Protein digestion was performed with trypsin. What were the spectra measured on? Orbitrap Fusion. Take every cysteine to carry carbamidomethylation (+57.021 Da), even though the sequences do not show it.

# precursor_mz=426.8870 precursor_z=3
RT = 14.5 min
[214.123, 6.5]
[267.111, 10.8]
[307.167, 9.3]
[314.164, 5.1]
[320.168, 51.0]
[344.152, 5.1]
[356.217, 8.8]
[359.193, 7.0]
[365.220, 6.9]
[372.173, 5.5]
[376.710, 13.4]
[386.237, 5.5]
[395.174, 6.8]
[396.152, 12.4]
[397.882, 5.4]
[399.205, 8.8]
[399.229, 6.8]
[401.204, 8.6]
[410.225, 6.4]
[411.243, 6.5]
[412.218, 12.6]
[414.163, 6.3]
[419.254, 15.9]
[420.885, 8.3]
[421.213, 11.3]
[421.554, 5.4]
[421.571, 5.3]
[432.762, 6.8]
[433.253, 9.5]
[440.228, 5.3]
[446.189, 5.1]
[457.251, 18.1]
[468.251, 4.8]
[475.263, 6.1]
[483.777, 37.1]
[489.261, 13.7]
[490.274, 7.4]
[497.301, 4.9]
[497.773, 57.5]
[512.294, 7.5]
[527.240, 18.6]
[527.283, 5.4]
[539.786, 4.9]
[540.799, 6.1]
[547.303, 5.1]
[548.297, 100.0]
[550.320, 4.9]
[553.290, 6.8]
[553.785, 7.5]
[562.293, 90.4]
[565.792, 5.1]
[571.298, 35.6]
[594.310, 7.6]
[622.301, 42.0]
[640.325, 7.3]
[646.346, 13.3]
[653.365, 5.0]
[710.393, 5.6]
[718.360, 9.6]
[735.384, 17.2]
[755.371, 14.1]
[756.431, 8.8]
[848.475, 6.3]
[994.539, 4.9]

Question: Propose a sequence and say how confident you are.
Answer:
1. NRRPDLLEEH - 0.99

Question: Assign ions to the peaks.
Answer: y2-18 at 267.111, b5^2+ at 320.168, internal-LLE at 356.217, internal-LEE at 372.173, b6^2+ at 376.710, y3-18 at 396.152, b3-17 at 410.225, y3 at 414.163, prec-18^3+ at 420.885, prec-17^3+ at 421.213, b7^2+ at 433.253, b8-17^2+ at 489.261, b8^2+ at 497.773, y4 at 527.240, b9-18^2+ at 553.290, b9-17^2+ at 553.785, b9^2+ at 562.293, b5-17 at 622.301, y5 at 640.325, b6-17 at 735.384, b7-17 at 848.475, b8 at 994.539

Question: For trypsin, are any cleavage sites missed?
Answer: 1 in total, after R2.

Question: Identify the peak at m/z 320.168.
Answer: Peak at m/z 320.168, assigned b5^2+: the first 5 residues (NRRPD), charge 2+.